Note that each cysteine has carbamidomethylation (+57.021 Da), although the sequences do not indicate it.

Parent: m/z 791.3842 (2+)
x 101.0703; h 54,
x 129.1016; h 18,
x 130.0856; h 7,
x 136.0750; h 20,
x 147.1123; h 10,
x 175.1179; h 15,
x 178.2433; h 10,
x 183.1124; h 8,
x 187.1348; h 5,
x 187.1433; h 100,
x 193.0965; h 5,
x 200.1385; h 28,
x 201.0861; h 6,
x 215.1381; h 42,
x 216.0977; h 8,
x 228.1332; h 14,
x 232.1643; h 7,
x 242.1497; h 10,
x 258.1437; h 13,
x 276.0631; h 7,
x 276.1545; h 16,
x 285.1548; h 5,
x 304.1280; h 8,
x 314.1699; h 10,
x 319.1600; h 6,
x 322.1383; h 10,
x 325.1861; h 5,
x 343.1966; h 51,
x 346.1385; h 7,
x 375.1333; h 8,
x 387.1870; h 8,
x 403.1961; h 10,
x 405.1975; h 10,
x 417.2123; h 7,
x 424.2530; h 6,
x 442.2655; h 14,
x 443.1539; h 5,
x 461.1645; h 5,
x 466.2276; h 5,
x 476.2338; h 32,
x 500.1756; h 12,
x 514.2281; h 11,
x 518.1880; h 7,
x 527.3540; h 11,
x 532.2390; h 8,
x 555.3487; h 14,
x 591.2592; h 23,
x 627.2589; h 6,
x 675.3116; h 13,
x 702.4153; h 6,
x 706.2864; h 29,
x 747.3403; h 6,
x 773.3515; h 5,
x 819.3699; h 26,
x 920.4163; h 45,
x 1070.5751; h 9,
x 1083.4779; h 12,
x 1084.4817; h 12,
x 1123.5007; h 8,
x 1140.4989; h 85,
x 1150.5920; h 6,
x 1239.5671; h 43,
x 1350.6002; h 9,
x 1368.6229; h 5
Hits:
1. TLQVGYTIDDAEEK, probability 99%
Molecular formula: C68H108N16O27
Monoisotopic mass: 1580.7570 Da
Mass error: -2.0 ppm
Explained intensity: 76%
Bonds covered: 12 of 13
Order not shown by the fragments: T1-L2
Assignments: 101.0703 Q immonium; 129.1016 y1-H2O; 130.0856 y1-NH3; 136.0750 Y immonium; 147.1123 y1; 187.1433 a2; 200.1385 int QV-CO; 201.0861 int AE; 215.1381 b2; 228.1332 int QV; 242.1497 int LQ; 258.1437 y2-H2O; 276.1545 y2; 285.1548 int QVG; 304.1280 int GYT-H2O; 322.1383 int GYT; 325.1861 b3-H2O; 343.1966 b3; 387.1870 y3-H2O; 405.1975 y3; 424.2530 b4-H2O; 442.2655 b4; 476.2338 y4; 591.2592 y5; 675.3116 y12-H2O++; 706.2864 y6; 819.3699 y7; 920.4163 y8; 1083.4779 y9; 1084.4817 y9 isotope; 1140.4989 y10; 1239.5671 y11; 1350.6002 y12-NH3

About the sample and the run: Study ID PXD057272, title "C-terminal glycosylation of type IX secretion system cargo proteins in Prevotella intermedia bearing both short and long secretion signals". The sample was prepared from Prevotella intermedia ATCC 25611 = DSM 20706. The sample: strain: ATCC 25611; medium: brain-heart infusion and tryptic soy broth with hemin, vitamin K and cysteine; time: 24 h growth. Cleavage enzyme: trypsin. MS/MS acquired on Orbitrap Fusion Lumos.